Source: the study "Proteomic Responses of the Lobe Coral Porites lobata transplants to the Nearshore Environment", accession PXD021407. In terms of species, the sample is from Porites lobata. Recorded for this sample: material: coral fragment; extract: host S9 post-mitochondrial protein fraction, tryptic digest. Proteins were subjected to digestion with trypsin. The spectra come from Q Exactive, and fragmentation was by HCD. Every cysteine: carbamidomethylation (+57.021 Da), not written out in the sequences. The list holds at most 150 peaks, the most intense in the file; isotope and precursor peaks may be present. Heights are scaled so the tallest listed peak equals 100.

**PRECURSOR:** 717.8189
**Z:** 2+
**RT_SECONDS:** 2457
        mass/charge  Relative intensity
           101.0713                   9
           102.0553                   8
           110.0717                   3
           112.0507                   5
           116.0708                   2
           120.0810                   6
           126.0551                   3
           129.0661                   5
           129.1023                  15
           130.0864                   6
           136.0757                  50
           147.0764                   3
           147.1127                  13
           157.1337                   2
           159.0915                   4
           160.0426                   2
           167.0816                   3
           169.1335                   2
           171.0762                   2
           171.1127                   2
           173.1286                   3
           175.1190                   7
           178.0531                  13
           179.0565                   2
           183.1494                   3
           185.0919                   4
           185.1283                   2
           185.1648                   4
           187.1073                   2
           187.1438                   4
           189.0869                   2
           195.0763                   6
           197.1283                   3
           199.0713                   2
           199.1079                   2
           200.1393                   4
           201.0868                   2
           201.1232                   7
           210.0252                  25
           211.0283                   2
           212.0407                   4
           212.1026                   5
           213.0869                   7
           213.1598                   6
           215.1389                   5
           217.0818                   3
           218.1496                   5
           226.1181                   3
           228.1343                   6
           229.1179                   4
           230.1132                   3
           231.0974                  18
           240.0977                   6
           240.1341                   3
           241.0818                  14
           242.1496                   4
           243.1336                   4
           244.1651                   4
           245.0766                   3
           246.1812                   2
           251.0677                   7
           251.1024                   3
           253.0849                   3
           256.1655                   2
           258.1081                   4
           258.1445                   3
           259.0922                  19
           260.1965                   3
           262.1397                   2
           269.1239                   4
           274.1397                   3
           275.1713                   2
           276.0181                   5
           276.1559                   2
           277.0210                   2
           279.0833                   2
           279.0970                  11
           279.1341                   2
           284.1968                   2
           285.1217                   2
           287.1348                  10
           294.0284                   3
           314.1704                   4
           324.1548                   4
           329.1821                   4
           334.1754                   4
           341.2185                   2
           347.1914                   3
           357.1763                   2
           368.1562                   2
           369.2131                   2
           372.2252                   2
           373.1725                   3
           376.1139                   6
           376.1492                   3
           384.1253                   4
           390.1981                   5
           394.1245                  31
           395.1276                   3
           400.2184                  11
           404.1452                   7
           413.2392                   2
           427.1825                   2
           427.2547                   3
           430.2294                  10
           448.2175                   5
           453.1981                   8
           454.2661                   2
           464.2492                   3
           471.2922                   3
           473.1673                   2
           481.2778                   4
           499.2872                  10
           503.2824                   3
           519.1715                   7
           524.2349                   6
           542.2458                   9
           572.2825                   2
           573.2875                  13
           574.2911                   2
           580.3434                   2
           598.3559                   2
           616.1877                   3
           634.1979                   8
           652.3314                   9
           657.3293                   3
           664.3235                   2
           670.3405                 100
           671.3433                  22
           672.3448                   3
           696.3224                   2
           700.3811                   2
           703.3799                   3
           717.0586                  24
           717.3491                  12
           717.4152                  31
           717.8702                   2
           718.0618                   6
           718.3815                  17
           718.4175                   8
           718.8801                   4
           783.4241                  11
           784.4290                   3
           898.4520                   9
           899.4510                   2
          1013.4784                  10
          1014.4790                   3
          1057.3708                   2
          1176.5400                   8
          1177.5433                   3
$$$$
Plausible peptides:
1. EEYDDLPPEEAK (99%)
Mods: none; Calculated mass: 1433.6198 Da; Explained intensity: 47%; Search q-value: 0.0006; Protein: EF-hand domain-containing protein (PLOB_00001009, A0ABN8N442); Organism: Porites lobata; Order not fixed by the main ion series: P8-E9
Peak assignments: 147.1127: y_1, 218.1496: y_2, 347.1914: y_3, 573.2875: y_5, 670.3405: y_6, 783.4241: y_7, 898.4520: y_8, 1013.4784: y_9, 1176.5400: y_10, 259.0922: b_2, 129.1023: y_1-H2O, 130.0864: y_1-NH3, 200.1393: y_2-H2O, 201.1232: y_2-NH3, 329.1821: y_3-H2O, 652.3314: y_6-H2O, 241.0818: b_2-H2O, 404.1452: b_3-H2O, 519.1715: b_4-H2O, 634.1979: b_5-H2O, 102.0553: a_1, 231.0974: a_2, 201.0868: int. EA, 229.1179: int. DL, 251.1024: int. YD-CO, 279.0970: int. YD, 324.1548: int. PPE, 394.1245: int. YDD, 427.1825: int. PEEA, 453.1981: int. PPEE, 524.2349: int. PPEEA, 136.0757: immonium Y, 395.1276: int. YDD 13C, 574.2911: y_5 13C, 671.3433: y_6 13C, 672.3448: y_6 13C2, 784.4290: y_7 13C, 899.4510: y_8 13C, 1014.4790: y_9 13C, 1177.5433: y_10 13C